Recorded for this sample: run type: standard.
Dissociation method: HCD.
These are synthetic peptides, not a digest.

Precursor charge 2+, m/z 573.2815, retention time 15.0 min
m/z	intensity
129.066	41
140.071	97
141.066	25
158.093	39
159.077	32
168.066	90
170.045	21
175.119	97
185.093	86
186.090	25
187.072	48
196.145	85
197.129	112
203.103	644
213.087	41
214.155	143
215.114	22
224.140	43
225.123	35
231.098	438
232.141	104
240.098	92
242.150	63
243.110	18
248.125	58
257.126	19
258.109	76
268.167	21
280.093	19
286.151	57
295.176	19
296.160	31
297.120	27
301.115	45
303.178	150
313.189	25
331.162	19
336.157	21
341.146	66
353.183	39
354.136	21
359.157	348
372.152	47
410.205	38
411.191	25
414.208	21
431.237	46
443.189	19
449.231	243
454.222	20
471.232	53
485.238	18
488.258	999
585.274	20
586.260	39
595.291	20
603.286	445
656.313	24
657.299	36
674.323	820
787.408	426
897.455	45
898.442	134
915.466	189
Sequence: TEQLADGQAGR, confident
Modifications: none | Mass error: +1.0 ppm | Bonds covered: 9 of 10
Ion assignments: 175.12 = y(1) | 232.14 = y(2) | 303.18 = y(3) | 431.24 = y(4) | 488.26 = y(5) | 603.29 = y(6) | 674.32 = y(7) | 787.41 = y(8) | 915.47 = y(9) | 231.10 = b(2) | 359.16 = b(3) | 158.09 = y(1)-NH3 | 215.11 = y(2)-NH3 | 286.15 = y(3)-NH3 | 414.21 = y(4)-NH3 | 471.23 = y(5)-NH3 | 585.27 = y(6)-H2O | 586.26 = y(6)-NH3 | 656.31 = y(7)-H2O | 657.30 = y(7)-NH3 | 897.46 = y(9)-H2O | 898.44 = y(9)-NH3 | 449.23 = y(9)-H2O²⁺ | 213.09 = b(2)-H2O | 341.15 = b(3)-H2O | 203.10 = a(2) | 331.16 = a(3) | 129.07 = internal-AG | 159.08 = internal-AD-CO | 187.07 = internal-AD | 214.16 = internal-QL-CO | 240.10 = internal-EQ-H2O | 242.15 = internal-QL | 257.13 = internal-GQA | 258.11 = internal-EQ | 301.12 = internal-DGQ | 313.19 = internal-QLA | 372.15 = internal-ADGQ